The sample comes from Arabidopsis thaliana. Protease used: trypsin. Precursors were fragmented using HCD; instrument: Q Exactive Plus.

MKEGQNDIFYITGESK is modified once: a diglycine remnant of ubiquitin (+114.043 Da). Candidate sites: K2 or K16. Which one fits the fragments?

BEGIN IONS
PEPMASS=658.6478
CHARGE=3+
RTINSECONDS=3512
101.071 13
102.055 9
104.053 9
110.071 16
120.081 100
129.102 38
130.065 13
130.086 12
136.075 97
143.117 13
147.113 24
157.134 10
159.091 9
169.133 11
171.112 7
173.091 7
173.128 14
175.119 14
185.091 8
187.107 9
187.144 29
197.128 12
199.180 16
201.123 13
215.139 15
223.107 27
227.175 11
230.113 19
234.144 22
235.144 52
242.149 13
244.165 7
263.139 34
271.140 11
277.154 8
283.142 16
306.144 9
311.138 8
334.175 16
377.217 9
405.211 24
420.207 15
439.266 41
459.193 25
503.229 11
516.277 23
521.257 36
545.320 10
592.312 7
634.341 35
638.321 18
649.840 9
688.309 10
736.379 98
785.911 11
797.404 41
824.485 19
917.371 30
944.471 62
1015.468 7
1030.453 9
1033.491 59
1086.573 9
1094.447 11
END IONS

The modification sits at K2, so the peptide is MK(+114.04)EGQNDIFYITGESK. Localization to K2 is in line with y6 at 634.341, y7 at 797.404 and y8 at 944.471; localization to K16 is not.

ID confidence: very high
Matched peaks: imm(Q) = 101.07; imm(E) = 102.06; imm(M) = 104.05; imm(F) = 120.08; y1-H2O = 129.10; y1-NH3 = 130.09; imm(Y) = 136.08; y1 = 147.11; y3-H2O++ = 173.09; y2 = 234.14; y4 = 420.21; b7++ = 459.19; b3 = 503.23; y5 = 521.26; y6 = 634.34; b5 = 688.31; y7 = 797.40; b7 = 917.37; y8 = 944.47; b8 = 1030.45